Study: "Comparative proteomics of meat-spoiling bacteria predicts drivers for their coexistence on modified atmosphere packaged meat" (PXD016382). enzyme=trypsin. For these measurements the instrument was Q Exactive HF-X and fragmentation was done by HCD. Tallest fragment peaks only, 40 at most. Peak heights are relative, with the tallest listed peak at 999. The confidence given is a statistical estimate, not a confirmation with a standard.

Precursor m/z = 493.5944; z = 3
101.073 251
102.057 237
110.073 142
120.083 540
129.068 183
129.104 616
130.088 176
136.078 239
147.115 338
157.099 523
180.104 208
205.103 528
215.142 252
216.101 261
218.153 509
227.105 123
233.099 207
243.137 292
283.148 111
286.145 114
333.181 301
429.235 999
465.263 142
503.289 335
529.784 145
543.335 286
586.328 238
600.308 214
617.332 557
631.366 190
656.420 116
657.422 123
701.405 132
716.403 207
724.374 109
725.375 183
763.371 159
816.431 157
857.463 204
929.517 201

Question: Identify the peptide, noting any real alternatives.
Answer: TKEQFEVNGIDAK (99%)

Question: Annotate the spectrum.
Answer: Q immonium (101.07) | E immonium (102.06) | F immonium (120.08) | y1-H2O (129.10) | y1-NH3 (130.09) | y1 (147.12) | b3^2 (180.10) | y2 (218.15) | GID internal (286.15) | y3 (333.18) | y5 (503.29) | y6-NH3 (600.31) | y6 (617.33) | y7 (716.40) | b6 (763.37)

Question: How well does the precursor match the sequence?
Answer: Calculated m/z 493.5877 implies an error of +13.6 ppm.

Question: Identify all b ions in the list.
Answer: b3 and b6.

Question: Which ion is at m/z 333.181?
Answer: You are looking at y3 at m/z 333.181, which corresponds to the last 3 residues (DAK), charge 1+.